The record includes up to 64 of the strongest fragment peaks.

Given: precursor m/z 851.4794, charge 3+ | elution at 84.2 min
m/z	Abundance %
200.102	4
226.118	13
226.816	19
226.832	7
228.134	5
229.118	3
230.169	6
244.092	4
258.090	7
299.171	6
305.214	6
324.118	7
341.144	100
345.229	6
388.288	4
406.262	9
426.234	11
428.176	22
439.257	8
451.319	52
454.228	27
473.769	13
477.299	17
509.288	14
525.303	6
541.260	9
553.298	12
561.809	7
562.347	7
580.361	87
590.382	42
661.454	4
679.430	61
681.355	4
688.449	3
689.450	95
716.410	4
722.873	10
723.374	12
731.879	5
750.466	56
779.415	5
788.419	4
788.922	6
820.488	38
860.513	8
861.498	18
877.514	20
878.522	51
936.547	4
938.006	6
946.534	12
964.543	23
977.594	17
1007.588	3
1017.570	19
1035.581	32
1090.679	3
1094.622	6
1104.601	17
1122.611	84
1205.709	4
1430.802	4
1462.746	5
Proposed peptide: (tmtpro)-TALVMGSASPQDLVQAVEK(tmtpro)
Reliability: 99%
Modifications: a TMTpro tag on the N-terminus and a TMTpro tag on K19; Formula: C99[13C]14H192N24[15N]4O35S; Calculated monoisotopic mass: 2551.4177 Da; Precursor mass error: -0.5 ppm; Intensity explained: 85%; Bonds covered: 17 of 18; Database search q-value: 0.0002; Measured neutral mass: 2551.416 Da
Peak identities: {"internal-QA": 200.10, "internal-PQ": 226.12, "internal-VQ": 228.13, "internal-DL": 229.12, "internal-QD": 244.09, "internal-VQA": 299.17, "tag ion": 305.21, "internal-PQD": 341.14, "b1": 406.26, "internal-SPQD": 428.18, "y1": 451.32, "internal-PQDL": 454.23, "b2": 477.30, "internal-PQDLV": 553.30, "y2-H2O": 562.35, "y2": 580.36, "b3": 590.38, "a4": 661.45, "y3": 679.43, "internal-PQDLVQ": 681.36, "b4": 689.45, "y4": 750.47, "b5": 820.49, "y5-H2O": 860.51, "y5-NH3": 861.50, "b6": 877.51, "y5": 878.52, "a7": 936.55, "b7-H2O": 946.53, "b7": 964.54, "y6": 977.59, "a8": 1007.59, "b8-H2O": 1017.57, "b8": 1035.58, "y7": 1090.68, "a9": 1094.62, "b9-H2O": 1104.60, "b9": 1122.61, "y8": 1205.71, "y10": 1430.80, "b12": 1462.75}

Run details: The digesting enzyme was trypsin. Source instrument: Orbitrap Fusion Lumos.